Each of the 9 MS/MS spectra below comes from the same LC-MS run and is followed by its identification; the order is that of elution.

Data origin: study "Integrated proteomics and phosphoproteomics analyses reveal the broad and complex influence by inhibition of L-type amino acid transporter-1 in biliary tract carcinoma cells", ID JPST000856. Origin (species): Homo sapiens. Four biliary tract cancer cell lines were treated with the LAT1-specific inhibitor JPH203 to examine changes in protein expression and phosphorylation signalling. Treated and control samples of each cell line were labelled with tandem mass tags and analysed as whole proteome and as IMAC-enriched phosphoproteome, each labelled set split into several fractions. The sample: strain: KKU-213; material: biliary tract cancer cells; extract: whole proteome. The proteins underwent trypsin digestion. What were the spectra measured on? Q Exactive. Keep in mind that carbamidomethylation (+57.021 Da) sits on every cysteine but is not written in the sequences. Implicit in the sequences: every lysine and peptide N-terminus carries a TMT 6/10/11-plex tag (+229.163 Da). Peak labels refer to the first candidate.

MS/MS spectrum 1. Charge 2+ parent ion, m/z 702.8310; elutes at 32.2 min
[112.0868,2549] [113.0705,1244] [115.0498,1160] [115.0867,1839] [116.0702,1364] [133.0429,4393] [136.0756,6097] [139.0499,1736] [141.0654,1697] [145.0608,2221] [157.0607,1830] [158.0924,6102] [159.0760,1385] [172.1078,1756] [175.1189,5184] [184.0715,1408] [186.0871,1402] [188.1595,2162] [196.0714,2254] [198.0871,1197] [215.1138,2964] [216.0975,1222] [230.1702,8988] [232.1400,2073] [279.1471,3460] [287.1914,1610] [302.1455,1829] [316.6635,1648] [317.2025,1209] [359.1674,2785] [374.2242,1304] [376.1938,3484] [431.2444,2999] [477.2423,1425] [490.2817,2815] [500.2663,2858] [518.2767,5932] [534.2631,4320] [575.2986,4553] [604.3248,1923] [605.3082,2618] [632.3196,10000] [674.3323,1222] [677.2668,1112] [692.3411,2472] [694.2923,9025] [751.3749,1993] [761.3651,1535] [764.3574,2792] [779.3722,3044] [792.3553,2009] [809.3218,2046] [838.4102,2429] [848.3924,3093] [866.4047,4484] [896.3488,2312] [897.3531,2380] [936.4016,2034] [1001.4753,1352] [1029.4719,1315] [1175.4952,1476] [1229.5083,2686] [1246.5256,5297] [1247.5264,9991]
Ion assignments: 112.0868: imm. R-17 | 136.0756: imm. Y | 158.0924: y1-17 | 175.1189: y1 | 215.1138: y2-17 | 230.1702: tag ion | 232.1400: y2 | 287.1914: b1 | 302.1455: y3-17 | 359.1674: y4-17 | 376.1938: y4 | 431.2444: b3 | 490.2817: a4 | 500.2663: b4-18 | 518.2767: b4 | 605.3082: b5 | 674.3323: b6-18 | 692.3411: b6 | 751.3749: a7 | 761.3651: b7-18 | 779.3722: b7 | 838.4102: a8 | 848.3924: b8-18 | 866.4047: b8 | 1001.4753: a9 | 1029.4719: b9
Match: GGSSSSSSYGSGR
How sure: 0.99
Molecular formula: C52[13C]4H90N17[15N]O24 | Theoretical neutral mass: 1403.6480 Da | Mass error: -0.4 ppm

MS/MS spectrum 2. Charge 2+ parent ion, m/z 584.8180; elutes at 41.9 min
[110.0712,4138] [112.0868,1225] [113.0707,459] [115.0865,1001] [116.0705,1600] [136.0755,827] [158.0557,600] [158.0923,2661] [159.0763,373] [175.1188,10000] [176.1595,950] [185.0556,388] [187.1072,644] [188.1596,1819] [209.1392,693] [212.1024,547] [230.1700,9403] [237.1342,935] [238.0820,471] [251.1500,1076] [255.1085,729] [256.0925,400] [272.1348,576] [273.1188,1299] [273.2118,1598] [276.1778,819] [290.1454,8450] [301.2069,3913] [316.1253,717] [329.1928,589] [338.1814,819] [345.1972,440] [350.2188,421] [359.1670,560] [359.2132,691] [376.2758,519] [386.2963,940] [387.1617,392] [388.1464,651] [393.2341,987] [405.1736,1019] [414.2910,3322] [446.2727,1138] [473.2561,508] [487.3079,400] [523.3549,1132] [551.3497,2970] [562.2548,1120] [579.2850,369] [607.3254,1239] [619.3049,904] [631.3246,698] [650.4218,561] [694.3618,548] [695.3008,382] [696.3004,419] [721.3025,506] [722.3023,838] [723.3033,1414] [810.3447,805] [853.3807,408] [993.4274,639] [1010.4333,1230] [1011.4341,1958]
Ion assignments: 110.0712: imm. H | 112.0868: imm. R-17 | 158.0923: y1-17 | 175.1188: y1 | 209.1392: int(HV-28) | 230.1700: tag ion | 237.1342: int(HV) | 251.1500: int(LH) | 272.1348: y2-18 | 273.1188: y2-17 | 273.2118: a1 | 290.1454: y2 | 301.2069: b1 | 350.2188: int(LHV) | 386.2963: a2 | 387.1617: y3-18 | 388.1464: y3-17 | 405.1736: y3 | 414.2910: b2 | 523.3549: a3 | 551.3497: b3 | 650.4218: b4
Match: ALHVNN[Deamidated]DR
How sure: 0.99
Molecular formula: C46[13C]4H82N15[15N]O16 | Theoretical neutral mass: 1167.6199 Da | Mass error: +1.3 ppm | Taxon: Homo sapiens

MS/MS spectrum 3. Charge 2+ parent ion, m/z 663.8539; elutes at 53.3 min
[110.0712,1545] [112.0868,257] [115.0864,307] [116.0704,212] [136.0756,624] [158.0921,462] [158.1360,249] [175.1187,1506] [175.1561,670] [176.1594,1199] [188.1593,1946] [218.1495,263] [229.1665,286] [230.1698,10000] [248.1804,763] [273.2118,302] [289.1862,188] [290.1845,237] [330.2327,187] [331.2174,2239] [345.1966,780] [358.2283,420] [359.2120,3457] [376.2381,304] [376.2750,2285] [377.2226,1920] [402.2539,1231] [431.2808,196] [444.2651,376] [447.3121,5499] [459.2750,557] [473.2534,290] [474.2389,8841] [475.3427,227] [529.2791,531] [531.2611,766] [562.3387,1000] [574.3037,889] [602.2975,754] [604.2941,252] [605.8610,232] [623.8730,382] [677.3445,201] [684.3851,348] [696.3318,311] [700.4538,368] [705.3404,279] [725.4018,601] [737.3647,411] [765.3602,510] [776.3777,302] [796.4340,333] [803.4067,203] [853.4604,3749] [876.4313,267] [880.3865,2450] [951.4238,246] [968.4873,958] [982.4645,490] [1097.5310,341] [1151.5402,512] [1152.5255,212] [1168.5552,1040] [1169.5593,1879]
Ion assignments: 136.0756: imm. Y | 230.1698: tag ion | 331.2174: a1 | 359.2120: b1 | 376.2750: y1 | 447.3121: y2 | 474.2389: b2 | 531.2611: b3 | 562.3387: y3 | 574.3037: a4 | 602.2975: b4 | 725.4018: y4 | 737.3647: a5 | 765.3602: b5 | 796.4340: y5 | 853.4604: y6 | 880.3865: b6 | 951.4238: b7 | 968.4873: y7
Match: EN[Deamidated]GAYDAK
How sure: 0.99
Molecular formula: C52[13C]8H93N11[15N]2O20 | Theoretical neutral mass: 1325.6869 Da | Mass error: +4.8 ppm | Taxon: Homo sapiens

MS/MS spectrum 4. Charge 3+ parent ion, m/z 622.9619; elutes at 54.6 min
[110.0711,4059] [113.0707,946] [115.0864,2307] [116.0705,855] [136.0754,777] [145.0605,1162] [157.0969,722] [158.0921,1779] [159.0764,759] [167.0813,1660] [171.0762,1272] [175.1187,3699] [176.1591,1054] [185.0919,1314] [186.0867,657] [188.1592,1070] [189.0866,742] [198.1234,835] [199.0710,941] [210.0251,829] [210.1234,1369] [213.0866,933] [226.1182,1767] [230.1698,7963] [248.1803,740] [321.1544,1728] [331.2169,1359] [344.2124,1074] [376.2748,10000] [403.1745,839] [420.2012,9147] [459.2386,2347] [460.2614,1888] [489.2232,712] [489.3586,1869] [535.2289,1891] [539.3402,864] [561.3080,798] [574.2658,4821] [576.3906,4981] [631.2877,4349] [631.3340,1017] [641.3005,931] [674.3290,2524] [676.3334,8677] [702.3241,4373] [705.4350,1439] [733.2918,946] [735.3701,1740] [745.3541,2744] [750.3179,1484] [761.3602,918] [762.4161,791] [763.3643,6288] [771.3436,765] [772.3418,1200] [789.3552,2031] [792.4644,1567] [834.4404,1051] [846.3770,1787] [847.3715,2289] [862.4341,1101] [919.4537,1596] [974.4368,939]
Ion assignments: 158.0921: y1-17 | 175.1187: y1 | 230.1698: tag ion | 331.2169: b1 | 403.1745: y4-17 | 420.2012: y4 | 460.2614: b2 | 535.2289: y5 | 561.3080: b3 | 676.3334: b4 | 733.2918: y7-17 | 735.3701: a5 | 745.3541: b5-18 | 750.3179: y7 | 763.3643: b5 | 834.4404: a6 | 847.3715: y8 | 862.4341: b6 | 919.4537: b7
Match: TETDSVGTPQSN[Deamidated]GGMR
How sure: 0.99
Molecular formula: C71[13C]4H124N21[15N]O31S | Theoretical neutral mass: 1865.8628 Da | Mass error: +0.6 ppm | Taxon: Homo sapiens

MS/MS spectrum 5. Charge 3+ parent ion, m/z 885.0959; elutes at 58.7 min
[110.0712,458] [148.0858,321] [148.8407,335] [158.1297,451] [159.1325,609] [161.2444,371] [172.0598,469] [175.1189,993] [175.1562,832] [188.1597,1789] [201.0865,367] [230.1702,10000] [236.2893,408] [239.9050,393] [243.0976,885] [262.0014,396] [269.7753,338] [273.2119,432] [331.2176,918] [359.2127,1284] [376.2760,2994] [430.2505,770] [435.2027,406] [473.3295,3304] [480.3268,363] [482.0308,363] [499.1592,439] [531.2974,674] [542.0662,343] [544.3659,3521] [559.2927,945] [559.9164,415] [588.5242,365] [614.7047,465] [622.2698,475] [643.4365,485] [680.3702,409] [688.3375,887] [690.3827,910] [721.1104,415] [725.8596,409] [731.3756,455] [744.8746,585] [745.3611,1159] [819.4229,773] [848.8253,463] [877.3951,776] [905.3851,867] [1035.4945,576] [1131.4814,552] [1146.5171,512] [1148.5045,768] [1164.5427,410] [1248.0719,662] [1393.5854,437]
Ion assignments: 230.1702: tag ion | 331.2176: a1 | 359.2127: b1 | 376.2760: y1 | 430.2505: b2 | 473.3295: y2 | 531.2974: a3 | 559.2927: b3 | 688.3375: b4 | 690.3827: y4 | 744.8746: b9^2 | 745.3611: b5 | 819.4229: y5 | 877.3951: a6 | 905.3851: b6 | 1035.4945: y7 | 1131.4814: b8 | 1164.5427: y8
Match: EAEEGCPEKESEEGCPK via the M+1 peak
How sure: 0.99
Molecular formula: C101[13C]12H181N24[15N]3O41S2 | Theoretical neutral mass: 2651.2663 Da | Taxon: Homo sapiens

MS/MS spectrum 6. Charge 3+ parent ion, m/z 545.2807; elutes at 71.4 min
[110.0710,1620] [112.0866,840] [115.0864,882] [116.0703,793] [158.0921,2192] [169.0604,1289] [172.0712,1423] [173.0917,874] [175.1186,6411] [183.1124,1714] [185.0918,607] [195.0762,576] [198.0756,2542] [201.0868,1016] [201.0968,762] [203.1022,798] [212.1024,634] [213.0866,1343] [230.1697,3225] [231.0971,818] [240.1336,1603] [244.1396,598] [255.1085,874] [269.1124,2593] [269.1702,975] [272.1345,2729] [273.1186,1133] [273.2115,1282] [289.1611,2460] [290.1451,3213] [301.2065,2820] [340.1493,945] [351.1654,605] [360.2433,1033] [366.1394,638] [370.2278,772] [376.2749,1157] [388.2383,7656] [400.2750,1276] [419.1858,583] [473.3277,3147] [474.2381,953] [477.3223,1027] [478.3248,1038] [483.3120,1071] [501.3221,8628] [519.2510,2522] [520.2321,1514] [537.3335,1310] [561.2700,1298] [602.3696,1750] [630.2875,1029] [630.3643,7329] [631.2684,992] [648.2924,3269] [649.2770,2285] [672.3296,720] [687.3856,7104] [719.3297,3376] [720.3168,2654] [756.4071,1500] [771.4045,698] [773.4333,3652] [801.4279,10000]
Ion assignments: 112.0866: imm. R-17 | 158.0921: y1-17 | 172.0712: int(GN) | 173.0917: int(AE-28) | 175.1186: y1 | 201.0868: int(AE) | 203.1022: int(ET-28) | 213.0866: int(ET-18) | 230.1697: tag ion | 231.0971: int(ET) | 272.1345: y2-18 | 273.1186: y2-17 | 273.2115: a1 | 290.1451: y2 | 301.2065: b1 | 360.2433: a2 | 370.2278: b2-18 | 388.2383: b2 | 419.1858: y3 | 473.3277: a3 | 483.3120: b3-18 | 501.3221: b3 | 520.2321: y4 | 602.3696: a4 | 630.3643: b4 | 631.2684: y5-18 | 649.2770: y5 | 687.3856: b5 | 720.3168: y6 | 773.4333: a6 | 801.4279: b6
Match: ASLEGNLAETEN[Deamidated]R
How sure: 0.95
Molecular formula: C64[13C]4H113N18[15N]O27 | Theoretical neutral mass: 1632.8158 Da | Mass error: +2.7 ppm | Taxon: Homo sapiens

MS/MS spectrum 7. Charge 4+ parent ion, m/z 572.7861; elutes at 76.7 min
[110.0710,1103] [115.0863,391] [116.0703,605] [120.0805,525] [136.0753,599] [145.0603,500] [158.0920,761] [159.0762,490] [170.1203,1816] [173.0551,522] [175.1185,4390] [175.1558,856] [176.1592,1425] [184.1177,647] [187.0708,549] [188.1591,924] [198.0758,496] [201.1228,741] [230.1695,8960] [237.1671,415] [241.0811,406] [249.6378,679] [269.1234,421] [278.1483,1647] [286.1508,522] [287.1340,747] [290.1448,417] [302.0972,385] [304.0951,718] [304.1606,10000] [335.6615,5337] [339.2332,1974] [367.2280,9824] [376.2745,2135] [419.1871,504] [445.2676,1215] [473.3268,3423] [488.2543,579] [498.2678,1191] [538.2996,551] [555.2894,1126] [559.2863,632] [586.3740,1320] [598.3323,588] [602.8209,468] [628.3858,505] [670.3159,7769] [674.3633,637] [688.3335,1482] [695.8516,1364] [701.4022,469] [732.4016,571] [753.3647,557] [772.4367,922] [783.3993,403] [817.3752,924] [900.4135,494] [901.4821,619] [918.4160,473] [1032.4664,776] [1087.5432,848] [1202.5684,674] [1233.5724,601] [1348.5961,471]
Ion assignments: 110.0710: imm. H | 145.0603: int(GD-28) | 158.0920: y1-17 | 159.0762: int(GE-28) | 173.0551: int(GD) | 175.1185: y1 | 184.1177: b1^2 | 187.0708: int(GE) | 230.1695: tag ion | 249.6378: b2^2 | 278.1483: b3^2 | 286.1508: y2-18 | 287.1340: y2-17 | 302.0972: int(N[Deamidated]GE) | 304.0951: int(MGD) | 304.1606: y2 | 335.6615: b4^2 | 339.2332: a1 | 367.2280: b1 | 419.1871: y3 | 445.2676: y5^2 | 498.2678: b2 | 538.2996: y7^2 | 555.2894: b3 | 586.3740: int(DKL) | 602.8209: y8^2 | 670.3159: b4 | 695.8516: y10^2 | 701.4022: int(DKLD) | 753.3647: y11^2 | 783.3993: b5
Match: HMGDLN[Deamidated]GEEADKLDER
How sure: 0.90
Molecular formula: C89[13C]8H156N24[15N]2O35S | Theoretical neutral mass: 2287.1156 Da | Mass error: -0.1 ppm | Taxon: Homo sapiens

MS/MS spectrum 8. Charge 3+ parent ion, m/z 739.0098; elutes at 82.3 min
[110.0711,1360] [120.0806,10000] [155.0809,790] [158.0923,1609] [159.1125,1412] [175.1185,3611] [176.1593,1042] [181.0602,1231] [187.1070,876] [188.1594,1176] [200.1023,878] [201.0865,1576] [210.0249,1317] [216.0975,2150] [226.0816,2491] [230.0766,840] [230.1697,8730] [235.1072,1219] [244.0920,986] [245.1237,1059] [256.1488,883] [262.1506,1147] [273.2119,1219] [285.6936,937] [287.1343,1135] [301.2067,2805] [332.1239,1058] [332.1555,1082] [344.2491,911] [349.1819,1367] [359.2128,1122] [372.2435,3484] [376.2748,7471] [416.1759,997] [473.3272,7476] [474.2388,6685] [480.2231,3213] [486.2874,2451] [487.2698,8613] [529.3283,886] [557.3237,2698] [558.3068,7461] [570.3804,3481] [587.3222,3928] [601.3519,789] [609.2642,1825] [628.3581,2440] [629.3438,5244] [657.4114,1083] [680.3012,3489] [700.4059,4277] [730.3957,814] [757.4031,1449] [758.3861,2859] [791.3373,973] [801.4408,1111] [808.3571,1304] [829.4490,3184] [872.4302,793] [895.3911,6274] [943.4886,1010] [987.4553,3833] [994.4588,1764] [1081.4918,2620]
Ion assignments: 120.0806: imm. F | 158.0923: y1-17 | 159.1125: int(SV-28) | 175.1185: y1 | 187.1070: int(SV) | 200.1023: int(QA) | 201.0865: int(AE) | 216.0975: int(SQ) | 226.0816: int(EN-18) | 230.0766: int(ND) | 230.1697: tag ion | 235.1072: int(FS) | 244.0920: int(EN) | 245.1237: y2-17 | 262.1506: y2 | 273.2119: a1 | 287.1343: int(SQA) | 301.2067: b1 | 332.1239: int(AEM) | 332.1555: y3-17 | 344.2491: a2 | 349.1819: y3 | 372.2435: b2 | 416.1759: int(SQAE) | 480.2231: y4 | 487.2698: b3 | 558.3068: b4 | 601.3519: a5 | 609.2642: y5 | 629.3438: b5 | 680.3012: y6 | 730.3957: a6 | 758.3861: b6 | 791.3373: y7-17 | 808.3571: y7 | 872.4302: b7 | 895.3911: y8 | 987.4553: b8 | 994.4588: y9 | 1081.4918: y10
Match: AAN[Deamidated]AAENDFSVSQAEMSSR
How sure: 0.95
Molecular formula: C87[13C]4H144N25[15N]O36S | Theoretical neutral mass: 2214.0062 Da | Mass error: +0.6 ppm | Taxon: Homo sapiens

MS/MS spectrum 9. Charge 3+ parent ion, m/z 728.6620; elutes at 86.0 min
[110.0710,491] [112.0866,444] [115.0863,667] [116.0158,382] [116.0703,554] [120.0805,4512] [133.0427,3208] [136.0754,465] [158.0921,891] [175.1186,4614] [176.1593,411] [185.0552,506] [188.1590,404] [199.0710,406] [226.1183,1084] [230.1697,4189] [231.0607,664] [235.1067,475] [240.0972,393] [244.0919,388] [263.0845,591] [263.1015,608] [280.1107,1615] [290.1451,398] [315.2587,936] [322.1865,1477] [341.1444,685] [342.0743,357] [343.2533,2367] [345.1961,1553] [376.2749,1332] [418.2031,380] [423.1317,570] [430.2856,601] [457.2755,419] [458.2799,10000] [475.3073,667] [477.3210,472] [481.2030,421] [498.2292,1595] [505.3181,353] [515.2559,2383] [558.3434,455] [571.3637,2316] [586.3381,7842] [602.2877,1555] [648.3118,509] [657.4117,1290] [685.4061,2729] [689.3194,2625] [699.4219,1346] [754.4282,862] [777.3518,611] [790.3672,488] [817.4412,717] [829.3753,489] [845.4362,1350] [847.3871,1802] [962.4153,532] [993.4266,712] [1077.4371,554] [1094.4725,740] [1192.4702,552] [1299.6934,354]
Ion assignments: 112.0866: imm. R-17 | 120.0805: imm. F | 133.0427: imm. C(cam) | 158.0921: y1-17 | 175.1186: y1 | 226.1183: int(PQ) | 230.1697: tag ion | 231.0607: int(DD) | 235.1067: int(FD-28) | 244.0919: int(N[Deamidated]Q) | 263.1015: int(FD) | 290.1451: y2 | 315.2587: a1 | 341.1444: int(PQD) | 343.2533: b1 | 418.2031: y3 | 423.1317: int(CFD) | 430.2856: a2 | 458.2799: b2 | 498.2292: y4-17 | 515.2559: y4 | 558.3434: a3 | 586.3381: b3 | 602.2877: y5 | 657.4117: a4 | 685.4061: b4 | 689.3194: y6 | 790.3672: y7 | 817.4412: a5 | 829.3753: y8-18 | 845.4362: b5 | 847.3871: y8 | 962.4153: y9 | 1077.4371: y10 | 1192.4702: y11
Match: LN[Deamidated]QVCFDDDGTSSPQDR
How sure: 0.99
Molecular formula: C86[13C]4H139N24[15N]O36S | Theoretical neutral mass: 2182.9640 Da | Mass error: +0.1 ppm | Taxon: Homo sapiens